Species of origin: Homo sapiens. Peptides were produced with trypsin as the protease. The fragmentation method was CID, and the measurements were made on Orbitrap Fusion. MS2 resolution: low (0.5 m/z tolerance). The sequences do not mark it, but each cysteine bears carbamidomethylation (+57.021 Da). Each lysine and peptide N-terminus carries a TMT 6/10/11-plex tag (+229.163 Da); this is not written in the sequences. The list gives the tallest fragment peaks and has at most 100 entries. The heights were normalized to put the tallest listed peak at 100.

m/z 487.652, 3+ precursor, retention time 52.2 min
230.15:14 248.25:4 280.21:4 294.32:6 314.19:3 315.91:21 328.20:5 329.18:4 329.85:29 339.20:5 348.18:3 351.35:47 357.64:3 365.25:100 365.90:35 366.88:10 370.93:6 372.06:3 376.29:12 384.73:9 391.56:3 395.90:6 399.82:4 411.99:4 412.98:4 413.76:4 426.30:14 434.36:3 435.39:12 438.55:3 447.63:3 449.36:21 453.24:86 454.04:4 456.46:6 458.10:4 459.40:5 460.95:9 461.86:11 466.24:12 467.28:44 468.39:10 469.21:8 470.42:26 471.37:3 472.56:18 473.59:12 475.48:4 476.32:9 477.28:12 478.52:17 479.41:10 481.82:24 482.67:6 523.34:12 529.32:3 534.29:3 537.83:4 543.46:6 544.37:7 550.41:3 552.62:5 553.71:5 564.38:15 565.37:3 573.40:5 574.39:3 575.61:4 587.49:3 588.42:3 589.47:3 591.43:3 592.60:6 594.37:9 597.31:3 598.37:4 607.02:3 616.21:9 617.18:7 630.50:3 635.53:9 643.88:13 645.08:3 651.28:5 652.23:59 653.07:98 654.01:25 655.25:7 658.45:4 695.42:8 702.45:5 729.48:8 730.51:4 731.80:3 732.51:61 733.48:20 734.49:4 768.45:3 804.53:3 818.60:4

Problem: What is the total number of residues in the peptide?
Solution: The peptide has 8 residues.

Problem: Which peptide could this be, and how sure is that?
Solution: KAAPASTK
P(correct): 0.99

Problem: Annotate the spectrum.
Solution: b3++ 365.25, y5 732.51, b2++ 329.85, parent-H2O+++ 481.82, b5++ 449.36, y5 13C 733.48, y3 564.38, y2 477.28, y1 376.29, y4 635.53, b3 729.48, b2 658.45, b3 13C 730.51, b1 587.49, y3 13C 565.37

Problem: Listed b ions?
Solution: b1, b2, b3 and b5.

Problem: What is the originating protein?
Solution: Nuclear mitotic apparatus protein 1 (NUMA1, Q14980), residues 2033 to 2040.

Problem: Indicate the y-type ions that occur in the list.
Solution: y1, y2, y3, y4 and y5.